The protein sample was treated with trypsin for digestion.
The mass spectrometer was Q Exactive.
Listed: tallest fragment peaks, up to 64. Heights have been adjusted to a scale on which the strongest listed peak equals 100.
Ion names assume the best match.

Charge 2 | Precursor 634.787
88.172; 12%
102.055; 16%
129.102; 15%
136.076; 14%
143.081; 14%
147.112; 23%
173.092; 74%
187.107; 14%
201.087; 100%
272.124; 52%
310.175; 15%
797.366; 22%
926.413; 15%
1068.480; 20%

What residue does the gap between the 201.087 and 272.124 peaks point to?
Delta = 71.037; match: alanine (A) (residue mass 71.037).

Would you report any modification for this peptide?
No, there is none to report.

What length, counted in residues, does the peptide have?
A total of 12 residues.

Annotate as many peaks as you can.
102.055 (immonium E) | 129.102 (y(1)-H2O) | 136.076 (immonium Y) | 143.081 (int. AA) | 147.112 (y(1)) | 173.092 (a(2)) | 201.087 (b(2)) | 272.124 (b(3)) | 310.175 (y(2)) | 797.366 (y(7)) | 926.413 (y(8)) | 1068.480 (y(10))

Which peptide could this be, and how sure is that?
AEAAESEAAEYK (prob. 99%)

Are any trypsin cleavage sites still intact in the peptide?
The peptide contains none.

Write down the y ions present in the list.
y1, y2, y7, y8 and y10.

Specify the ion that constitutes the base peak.
The peak at m/z 201.087 comes from b(2), that is, the first 2 residues (AE), charge 1+.